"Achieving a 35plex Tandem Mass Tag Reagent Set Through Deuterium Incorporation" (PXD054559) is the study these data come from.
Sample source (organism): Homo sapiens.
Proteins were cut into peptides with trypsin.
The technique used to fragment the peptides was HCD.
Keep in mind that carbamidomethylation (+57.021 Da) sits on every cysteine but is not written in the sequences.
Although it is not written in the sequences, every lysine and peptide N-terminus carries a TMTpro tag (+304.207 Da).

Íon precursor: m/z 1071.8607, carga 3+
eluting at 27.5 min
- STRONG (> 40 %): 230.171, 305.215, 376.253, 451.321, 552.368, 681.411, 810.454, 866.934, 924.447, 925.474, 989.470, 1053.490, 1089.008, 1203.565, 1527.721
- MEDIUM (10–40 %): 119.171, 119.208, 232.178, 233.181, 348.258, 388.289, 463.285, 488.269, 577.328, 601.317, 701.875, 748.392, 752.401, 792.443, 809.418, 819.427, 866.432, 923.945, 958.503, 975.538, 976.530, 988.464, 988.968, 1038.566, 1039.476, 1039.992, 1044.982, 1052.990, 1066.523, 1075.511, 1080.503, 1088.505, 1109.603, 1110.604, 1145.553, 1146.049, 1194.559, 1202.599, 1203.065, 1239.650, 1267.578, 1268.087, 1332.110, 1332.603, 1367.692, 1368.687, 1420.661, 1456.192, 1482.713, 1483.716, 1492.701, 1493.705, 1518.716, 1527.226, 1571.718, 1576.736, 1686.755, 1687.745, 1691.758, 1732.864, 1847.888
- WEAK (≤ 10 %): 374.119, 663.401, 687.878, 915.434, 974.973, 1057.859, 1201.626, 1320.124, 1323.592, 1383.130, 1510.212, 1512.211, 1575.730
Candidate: ASNGNARPETVTNDDEEALDEETK [99%]
Formula: C119[13C]14H215N33[15N]4O54 | Theoretical neutral mass: 3212.5566 Da | Backbone bonds with an ion: 17 of 23 | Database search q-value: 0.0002 | Taxon: Homo sapiens | Measured neutral mass: 3212.560 Da
Fragment annotation: 552.37 y2, 451.32 y1, 810.45 y4, 925.47 y5, 866.93 b14++ iso1, 376.25 b1, 681.41 y3, 305.22 cleaved tag, 989.47 b16++ iso2, 958.50 b7-NH3, 923.95 b15++, 1038.57 y6, 1110.60 y7 iso1, 866.43 b14++, 988.97 b16++ iso1, 1109.60 y7, 1052.99 b17++, 792.44 y4-H2O, 1368.69 y9 iso1, 1483.72 y10 iso1, 975.54 b7, 577.33 b3, 1367.69 y9, 488.27 b7++, 348.26 a1, 748.39 b5, 1088.51 b18++, 819.43 b6, 463.29 b2, 988.46 b16++, 601.32 b9++, 1482.71 y10, 663.40 y3-H2O, 1201.63 b9, 915.43 b15-NH3++, 374.12 DEE internal